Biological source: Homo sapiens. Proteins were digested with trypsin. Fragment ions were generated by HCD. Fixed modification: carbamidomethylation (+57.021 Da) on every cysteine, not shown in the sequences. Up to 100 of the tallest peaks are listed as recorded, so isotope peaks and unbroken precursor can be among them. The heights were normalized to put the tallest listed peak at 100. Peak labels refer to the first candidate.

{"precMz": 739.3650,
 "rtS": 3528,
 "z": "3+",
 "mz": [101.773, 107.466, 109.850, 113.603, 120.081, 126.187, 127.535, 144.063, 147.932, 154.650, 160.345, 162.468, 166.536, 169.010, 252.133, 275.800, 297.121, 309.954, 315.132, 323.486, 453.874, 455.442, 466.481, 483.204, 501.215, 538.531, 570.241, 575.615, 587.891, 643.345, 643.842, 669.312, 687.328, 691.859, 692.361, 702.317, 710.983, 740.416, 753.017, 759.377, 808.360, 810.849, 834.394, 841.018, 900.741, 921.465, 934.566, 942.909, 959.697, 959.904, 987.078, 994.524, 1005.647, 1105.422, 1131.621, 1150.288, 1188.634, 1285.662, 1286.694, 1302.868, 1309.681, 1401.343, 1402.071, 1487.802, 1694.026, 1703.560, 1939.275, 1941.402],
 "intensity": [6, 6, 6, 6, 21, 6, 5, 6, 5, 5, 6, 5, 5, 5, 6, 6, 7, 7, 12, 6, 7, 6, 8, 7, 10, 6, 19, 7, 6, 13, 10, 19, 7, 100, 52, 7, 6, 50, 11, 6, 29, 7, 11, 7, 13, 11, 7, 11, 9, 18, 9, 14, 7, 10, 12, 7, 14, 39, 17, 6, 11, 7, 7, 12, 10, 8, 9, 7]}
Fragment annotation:
  808.360 y(7)
  921.465 y(8)
  1188.634 y(11)
  1285.662 y(12)
  643.345 y(12)^2
  691.859 y(13)^2
  315.132 b(3)
  501.215 b(4)
  834.394 b(7)
  297.121 b(3)-H2O
  483.204 b(4)-H2O
  570.241 b(5)-H2O
  669.312 b(6)-H2O
  120.081 immonium F
  643.842 y(12)^2 isotope
  692.361 y(13)^2 isotope
Possible sequences: {"(+42.01)-QGSWSVFPPGPLICSLESGR": "very likely, 90%"}
Modified residues: acetylation on the N-terminus; Formula: C99H150N26O30S; Monoisotopic mass: 2215.0732 Da; Explained intensity: 46%; Bond coverage: 7 of 19; Protein: Thyroglobulin (TG, P01266); Protein's organism: Homo sapiens; Neutral mass: 2215.073 Da; Stretches of unproven order: Q1-S3, S5-F7, G10-L12, C14-R20